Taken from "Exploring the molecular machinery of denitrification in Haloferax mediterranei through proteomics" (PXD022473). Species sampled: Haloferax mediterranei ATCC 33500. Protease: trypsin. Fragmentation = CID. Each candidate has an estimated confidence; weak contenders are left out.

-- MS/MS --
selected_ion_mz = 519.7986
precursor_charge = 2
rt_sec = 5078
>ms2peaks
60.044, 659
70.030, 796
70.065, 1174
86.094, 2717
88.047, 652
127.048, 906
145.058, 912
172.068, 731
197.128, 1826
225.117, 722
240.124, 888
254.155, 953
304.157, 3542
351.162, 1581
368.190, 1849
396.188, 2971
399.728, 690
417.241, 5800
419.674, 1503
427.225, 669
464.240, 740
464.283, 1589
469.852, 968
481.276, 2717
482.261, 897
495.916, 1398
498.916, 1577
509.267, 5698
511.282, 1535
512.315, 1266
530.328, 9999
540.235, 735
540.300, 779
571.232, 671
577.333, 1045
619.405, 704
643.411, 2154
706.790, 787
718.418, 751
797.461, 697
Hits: {"[Gln->pyro-Glu]-QLGNILLER": "99%"}
Molecular formula: C46H79N13O14 | Monoisotopic mass: 1037.5869 Da | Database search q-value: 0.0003 | Protein: Small ribosomal subunit protein eS17 (rps17E, I3R7F4) | Position in protein: 10-18 | Species: Haloferax mediterranei
Matched peaks: 304.16 (y2), 417.24 (y3), 530.33 (y4), 643.41 (y5), 464.28 (y8^2), 396.19 (b4), 509.27 (b5), 512.32 (y4-H2O), 797.46 (y7-NH3), 718.42 (b7-NH3), 197.13 (a2), 368.19 (a4), 481.28 (a5), 511.28 (prec-NH3^2), 86.09 (imm. L/I)